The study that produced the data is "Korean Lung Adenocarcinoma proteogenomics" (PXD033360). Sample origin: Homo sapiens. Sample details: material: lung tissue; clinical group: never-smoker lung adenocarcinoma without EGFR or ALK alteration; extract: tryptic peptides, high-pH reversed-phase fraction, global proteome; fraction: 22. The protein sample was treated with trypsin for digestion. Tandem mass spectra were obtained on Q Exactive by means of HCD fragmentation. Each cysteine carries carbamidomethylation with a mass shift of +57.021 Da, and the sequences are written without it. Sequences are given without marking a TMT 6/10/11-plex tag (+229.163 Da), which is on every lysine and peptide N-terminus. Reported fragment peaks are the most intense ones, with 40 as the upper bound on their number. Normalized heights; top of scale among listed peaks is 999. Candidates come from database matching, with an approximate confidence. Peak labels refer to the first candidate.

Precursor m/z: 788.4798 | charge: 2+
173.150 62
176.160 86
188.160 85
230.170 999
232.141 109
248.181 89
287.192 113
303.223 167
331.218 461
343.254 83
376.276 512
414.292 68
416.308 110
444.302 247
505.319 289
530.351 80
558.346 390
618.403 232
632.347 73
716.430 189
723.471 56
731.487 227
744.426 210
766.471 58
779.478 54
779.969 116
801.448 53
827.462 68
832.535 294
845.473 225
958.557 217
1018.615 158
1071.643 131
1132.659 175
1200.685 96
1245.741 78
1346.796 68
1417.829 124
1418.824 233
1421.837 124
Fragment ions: y(1) (376.28) | y(2) (505.32) | y(3) (618.40) | y(4) (731.49) | y(5) (832.54) | y(6) (1018.62) | y(7) (1132.66) | y(8) (1245.74) | b(1) (331.22) | b(2) (444.30) | b(3) (558.35) | b(4) (744.43) | b(5) (845.47) | b(6) (958.56) | b(7) (1071.64) | b(8) (1200.69) | b(5)-H2O (827.46) | a(1) (303.22) | a(2) (416.31) | a(3) (530.35) | a(4) (716.43) | parent-H2O²⁺ (779.48) | parent-NH3²⁺ (779.97) | cleaved tag (230.17)
Proposed peptide: TINWTLLEK (confidence 0.99)
Formula: C68[13C]8H124N14[15N]2O19
Monoisotopic mass: 1574.9438 Da
Precursor mass error: +0.8 ppm
Matched intensity: 79%
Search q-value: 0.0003
Protein match: Protein kinase C delta type (PRKCD, Q05655)
Protein positions: 605-613
Measured neutral mass: 1574.945 Da